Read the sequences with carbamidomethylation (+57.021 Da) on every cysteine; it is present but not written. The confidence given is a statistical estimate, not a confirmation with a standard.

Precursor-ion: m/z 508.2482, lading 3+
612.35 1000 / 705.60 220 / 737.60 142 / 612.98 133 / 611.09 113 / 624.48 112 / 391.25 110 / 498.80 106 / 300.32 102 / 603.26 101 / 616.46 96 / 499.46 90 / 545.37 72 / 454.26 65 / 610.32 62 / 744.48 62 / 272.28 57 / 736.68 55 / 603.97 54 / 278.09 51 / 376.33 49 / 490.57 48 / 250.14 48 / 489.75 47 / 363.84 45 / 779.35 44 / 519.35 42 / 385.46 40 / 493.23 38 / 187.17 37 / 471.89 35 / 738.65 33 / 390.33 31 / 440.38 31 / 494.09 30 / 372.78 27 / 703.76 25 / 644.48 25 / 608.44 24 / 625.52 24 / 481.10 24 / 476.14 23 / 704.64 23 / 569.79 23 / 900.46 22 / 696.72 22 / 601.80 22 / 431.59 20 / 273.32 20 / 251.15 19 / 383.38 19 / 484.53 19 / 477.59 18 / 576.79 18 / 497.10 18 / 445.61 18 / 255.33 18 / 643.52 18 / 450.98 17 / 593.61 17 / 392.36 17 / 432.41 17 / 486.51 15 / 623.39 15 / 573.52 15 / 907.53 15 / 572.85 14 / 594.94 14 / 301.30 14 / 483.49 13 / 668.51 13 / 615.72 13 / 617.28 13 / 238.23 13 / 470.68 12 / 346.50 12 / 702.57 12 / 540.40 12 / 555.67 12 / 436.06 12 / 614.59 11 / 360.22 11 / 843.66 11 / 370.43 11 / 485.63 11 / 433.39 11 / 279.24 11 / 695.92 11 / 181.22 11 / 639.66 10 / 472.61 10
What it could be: {"LWADHGVQACFGR(+6.02)": 0.99}
Elemental formula: C61[13C]6H97N21O18S; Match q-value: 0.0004; Source protein: Guanine nucleotide-binding protein G(i) subunit alpha-2 (Gnai2, P08752); Observed mass: 1521.723 Da
Fragment annotation:
a2: 272.28
b2: 300.32
y6 2+: 372.78
y3: 385.46
b7 2+: 390.33
y9 2+: 519.35
y4: 545.37
y11 2+: 612.35
y5: 616.46
y5 M+1: 617.28
y12 2+: 705.60
y6: 744.48
b7: 779.35
y8: 900.46

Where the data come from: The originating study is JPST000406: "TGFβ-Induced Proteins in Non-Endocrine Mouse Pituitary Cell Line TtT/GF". Sample source (organism): Mus musculus. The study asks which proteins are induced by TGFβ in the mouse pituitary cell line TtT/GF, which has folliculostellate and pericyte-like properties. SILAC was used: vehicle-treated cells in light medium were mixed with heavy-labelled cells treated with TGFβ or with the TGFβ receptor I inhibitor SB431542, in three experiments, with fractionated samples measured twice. Conditions of this sample: strain: TtT/GF; material: cultured cells; silac mix: vehicle (light) and SB431542 TGFβ receptor I inhibitor (heavy); fraction: fraction 21. Protease used: trypsin. MS/MS acquired on LTQ Orbitrap. Fragments were measured at unit resolution, so match them within 0.5 m/z.